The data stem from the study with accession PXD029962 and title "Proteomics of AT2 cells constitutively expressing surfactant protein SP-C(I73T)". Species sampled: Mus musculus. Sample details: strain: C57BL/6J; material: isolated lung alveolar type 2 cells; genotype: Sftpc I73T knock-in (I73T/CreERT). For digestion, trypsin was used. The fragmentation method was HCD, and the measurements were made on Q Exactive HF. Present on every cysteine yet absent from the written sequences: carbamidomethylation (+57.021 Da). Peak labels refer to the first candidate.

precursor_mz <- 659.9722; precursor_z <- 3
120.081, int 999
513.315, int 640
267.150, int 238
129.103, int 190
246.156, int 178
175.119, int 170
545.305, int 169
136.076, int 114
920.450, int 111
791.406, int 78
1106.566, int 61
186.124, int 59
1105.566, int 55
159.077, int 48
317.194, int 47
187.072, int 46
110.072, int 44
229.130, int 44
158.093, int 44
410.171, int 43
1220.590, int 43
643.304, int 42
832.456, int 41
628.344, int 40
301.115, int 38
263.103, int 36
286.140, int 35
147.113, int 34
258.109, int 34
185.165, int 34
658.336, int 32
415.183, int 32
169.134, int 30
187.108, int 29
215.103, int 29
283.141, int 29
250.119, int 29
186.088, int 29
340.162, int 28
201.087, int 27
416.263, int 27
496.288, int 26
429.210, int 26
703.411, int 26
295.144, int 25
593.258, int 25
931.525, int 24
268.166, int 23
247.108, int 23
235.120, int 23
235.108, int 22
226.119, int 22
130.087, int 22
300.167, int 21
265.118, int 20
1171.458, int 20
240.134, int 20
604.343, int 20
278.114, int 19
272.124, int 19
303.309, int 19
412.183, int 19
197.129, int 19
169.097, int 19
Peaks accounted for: Imm-F = 120.081 | Imm-Y = 136.076 | y1-NH3 = 158.093 | int. DA-CO = 159.077 | int. PV-CO = 169.134 | y1 = 175.119 | int. AN = 186.088 | int. GK = 186.124 | int. DA = 187.072 | int. PV = 197.129 | y2-NH3 = 229.130 | int. FD-CO = 235.108 | y2 = 246.156 | int. NY-CO = 250.119 | int. FD = 263.103 | a2 = 267.150 | int. PVA = 268.166 | int. NY = 278.114 | b2 = 295.144 | y3-NH3 = 300.167 | int. DAN = 301.115 | y3 = 317.194 | b3 = 410.171 | y4 = 416.263 | y5-NH3 = 496.288 | y5 = 513.315 | y6 = 628.344 | y7 = 791.406 | y8 = 920.450 | y10 = 1105.566 | y10 M+1 = 1106.566 | y11 = 1220.590
Peptide matches:
1. FFDANYDGKEYDPVAAR: 99%
Calculated monoisotopic mass: 1976.8905 Da
Matched intensity: 74%
Bond coverage: 12 of 16
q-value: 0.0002
Species: Mus musculus